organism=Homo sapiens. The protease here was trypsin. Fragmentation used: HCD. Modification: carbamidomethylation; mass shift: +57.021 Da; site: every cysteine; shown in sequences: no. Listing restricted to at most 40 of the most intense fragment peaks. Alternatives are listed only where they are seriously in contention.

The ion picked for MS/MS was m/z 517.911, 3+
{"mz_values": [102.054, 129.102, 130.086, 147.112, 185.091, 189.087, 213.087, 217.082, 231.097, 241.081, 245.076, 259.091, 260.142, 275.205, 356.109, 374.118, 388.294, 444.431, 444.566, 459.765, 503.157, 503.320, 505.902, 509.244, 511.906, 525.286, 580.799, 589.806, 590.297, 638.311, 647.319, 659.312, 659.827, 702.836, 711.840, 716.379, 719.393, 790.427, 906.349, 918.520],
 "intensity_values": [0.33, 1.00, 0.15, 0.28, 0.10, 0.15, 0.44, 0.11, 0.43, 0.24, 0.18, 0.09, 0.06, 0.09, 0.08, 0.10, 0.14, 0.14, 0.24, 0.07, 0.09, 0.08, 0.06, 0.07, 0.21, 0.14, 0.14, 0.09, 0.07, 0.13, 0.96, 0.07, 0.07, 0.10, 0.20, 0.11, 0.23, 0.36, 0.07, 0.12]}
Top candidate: [+42.0106]-SEDEMKASEDLKK (confidence 0.99)
Explained intensity: 81% | Observed mass: 1550.711 Da | Residues the ladder does not order: S8-E9
Labelled peaks: 129.102 (y1-H2O), 647.319 (y11++), 231.097 (a2), 790.427 (y7), 102.054 (a1), 147.112 (y1), 241.081 (b2-H2O), 719.393 (y6), 511.906 (prec-H2O+++), 711.840 (y12++), 245.076 (int ED), 189.087 (int SE-CO), 130.086 (y1-NH3), 388.294 (y3), 525.286 (y9++), 580.799 (y10-H2O++), 638.311 (y11-H2O++), 918.520 (y8), 217.082 (int SE), 702.836 (y12-H2O++), 374.118 (b3), 589.806 (y10++), 259.091 (b2), 503.157 (b4), 275.205 (y2), 503.320 (y4), 356.109 (b3-H2O), 459.765 (y8++), 260.142 (int MK)